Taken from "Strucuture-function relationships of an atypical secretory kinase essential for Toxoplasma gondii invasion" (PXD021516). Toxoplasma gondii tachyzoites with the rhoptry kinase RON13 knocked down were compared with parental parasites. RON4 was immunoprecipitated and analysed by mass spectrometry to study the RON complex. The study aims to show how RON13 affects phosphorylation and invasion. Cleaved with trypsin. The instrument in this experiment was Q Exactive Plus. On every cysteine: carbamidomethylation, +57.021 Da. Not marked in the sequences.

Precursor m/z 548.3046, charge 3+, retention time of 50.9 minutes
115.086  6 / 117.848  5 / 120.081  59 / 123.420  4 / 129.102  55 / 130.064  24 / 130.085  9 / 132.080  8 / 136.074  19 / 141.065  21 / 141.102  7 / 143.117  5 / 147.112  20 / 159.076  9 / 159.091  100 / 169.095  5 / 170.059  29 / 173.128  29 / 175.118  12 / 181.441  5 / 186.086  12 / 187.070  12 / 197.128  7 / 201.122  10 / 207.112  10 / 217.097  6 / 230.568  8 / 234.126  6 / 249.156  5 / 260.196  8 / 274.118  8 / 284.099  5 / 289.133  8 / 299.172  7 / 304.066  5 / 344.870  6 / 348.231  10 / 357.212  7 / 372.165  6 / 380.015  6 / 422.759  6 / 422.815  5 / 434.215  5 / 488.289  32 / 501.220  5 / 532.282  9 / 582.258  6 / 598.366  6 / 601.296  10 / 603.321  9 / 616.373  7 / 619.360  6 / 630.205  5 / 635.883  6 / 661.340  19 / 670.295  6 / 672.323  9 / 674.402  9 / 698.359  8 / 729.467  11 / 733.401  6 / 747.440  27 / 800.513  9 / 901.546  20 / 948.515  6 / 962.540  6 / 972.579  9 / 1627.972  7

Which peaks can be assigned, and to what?
147.112: y1; 260.196: y2; 488.289: y4; 729.467: y6; 800.513: y7; 901.546: y8; 972.579: y9; 635.883: y12(2+); 187.070: b2; 129.102: y1-18; 130.085: y1-17; 598.366: y11-18(2+); 159.076: a2; 299.172: int(GQL); 357.212: int(LATA); 372.165: int(WGQ); 159.091: imm. W

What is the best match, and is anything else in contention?
ADWGQLATAIKPMLK
P(correct): 99%

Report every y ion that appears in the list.
y1, y2, y4, y6, y7, y8, y9 and y12.